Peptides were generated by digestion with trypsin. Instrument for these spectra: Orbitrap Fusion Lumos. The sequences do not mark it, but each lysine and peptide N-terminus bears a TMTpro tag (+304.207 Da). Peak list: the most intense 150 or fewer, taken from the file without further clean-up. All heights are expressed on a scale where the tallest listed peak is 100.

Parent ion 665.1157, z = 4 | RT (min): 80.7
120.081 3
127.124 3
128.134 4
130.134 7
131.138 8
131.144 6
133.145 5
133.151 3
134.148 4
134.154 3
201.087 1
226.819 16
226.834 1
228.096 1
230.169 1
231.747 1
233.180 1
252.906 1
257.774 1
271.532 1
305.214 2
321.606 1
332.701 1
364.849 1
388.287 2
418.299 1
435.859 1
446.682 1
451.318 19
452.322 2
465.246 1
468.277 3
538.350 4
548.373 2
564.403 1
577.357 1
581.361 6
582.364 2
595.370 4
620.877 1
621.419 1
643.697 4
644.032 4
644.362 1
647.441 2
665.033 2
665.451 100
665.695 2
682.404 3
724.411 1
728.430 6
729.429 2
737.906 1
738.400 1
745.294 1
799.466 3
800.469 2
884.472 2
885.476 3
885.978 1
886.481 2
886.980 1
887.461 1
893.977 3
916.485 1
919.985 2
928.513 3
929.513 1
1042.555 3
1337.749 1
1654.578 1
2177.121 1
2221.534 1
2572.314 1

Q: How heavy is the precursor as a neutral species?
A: Applying (m/z − 1.00728) × 4 yields 2656.434 Da.

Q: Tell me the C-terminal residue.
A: That is lysine (K).

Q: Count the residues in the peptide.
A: 19 residues long.

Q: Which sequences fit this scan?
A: YLFAENPVVHLDTATSGSK
Conf.: 99%

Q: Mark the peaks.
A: 451.318 = y1, 538.350 = y2, 595.370 = y3, 682.404 = y4, 468.277 = b1, 581.361 = b2, 728.430 = b3, 799.466 = b4, 928.513 = b5, 1042.555 = b6, 1337.749 = b9, 737.906 = b10^2, 577.357 = y3-H2O, 332.701 = y4-H2O^2, 893.977 = b13-NH3^2, 886.481 = precursor^3, 201.087 = int AE, 465.246 = int VHLD, 120.081 = immonium F, 305.214 = whole tag, 127.124 = reporter ion, 128.134 = reporter ion, 130.134 = reporter ion, 131.138 = reporter ion, 131.144 = reporter ion, 133.145 = reporter ion, 133.151 = reporter ion, 134.148 = reporter ion, 134.154 = reporter ion, 452.322 = y1 isotope, 582.364 = b2 isotope, 729.429 = b3 isotope, 800.469 = b4 isotope, 929.513 = b5 isotope

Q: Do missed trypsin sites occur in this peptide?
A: None.

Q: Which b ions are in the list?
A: b1, b2, b3, b4, b5, b6, b9 and b10.

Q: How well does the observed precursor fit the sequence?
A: Theoretical m/z = 665.1162, thus error = -0.8 ppm.